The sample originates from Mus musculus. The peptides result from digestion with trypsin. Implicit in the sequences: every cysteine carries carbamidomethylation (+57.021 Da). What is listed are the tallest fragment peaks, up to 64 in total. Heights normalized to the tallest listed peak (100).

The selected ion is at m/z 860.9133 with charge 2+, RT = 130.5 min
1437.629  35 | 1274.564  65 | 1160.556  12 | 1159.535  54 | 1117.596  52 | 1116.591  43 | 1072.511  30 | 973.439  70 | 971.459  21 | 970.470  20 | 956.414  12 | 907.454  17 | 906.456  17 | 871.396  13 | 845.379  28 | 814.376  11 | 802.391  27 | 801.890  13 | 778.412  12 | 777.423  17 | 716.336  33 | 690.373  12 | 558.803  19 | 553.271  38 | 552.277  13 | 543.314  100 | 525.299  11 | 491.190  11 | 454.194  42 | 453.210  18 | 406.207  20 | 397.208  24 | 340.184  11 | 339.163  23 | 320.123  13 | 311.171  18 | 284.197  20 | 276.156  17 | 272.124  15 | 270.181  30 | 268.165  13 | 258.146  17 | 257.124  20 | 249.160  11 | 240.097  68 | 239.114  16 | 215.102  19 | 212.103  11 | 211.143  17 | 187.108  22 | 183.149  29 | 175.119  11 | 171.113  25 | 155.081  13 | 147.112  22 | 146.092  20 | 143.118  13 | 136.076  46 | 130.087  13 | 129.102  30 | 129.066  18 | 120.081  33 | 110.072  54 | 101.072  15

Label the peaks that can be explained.
y1 +R: 175.119
y4 +SSG: 406.207
y5 +F: 553.271
y6 +Y: 716.336
y7 +E: 845.379
y8 +Q: 973.439
y9 +V: 1072.511
y10 +S: 1159.535
y11 +D: 1274.564
y12 +Y: 1437.629
b2 +IG: 171.113
b3 +L: 284.197
y8-NH3: 956.414
a2: 143.118
imm(Q): 101.072
imm(F): 120.081
imm(Y): 136.076

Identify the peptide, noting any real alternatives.
1. IGLYDSVQEYFSSGR: 0.99

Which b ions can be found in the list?
b2 and b3.

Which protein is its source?
Mitochondrial brown fat uncoupling protein 1 (Ucp1, P12242), residues 93 to 107.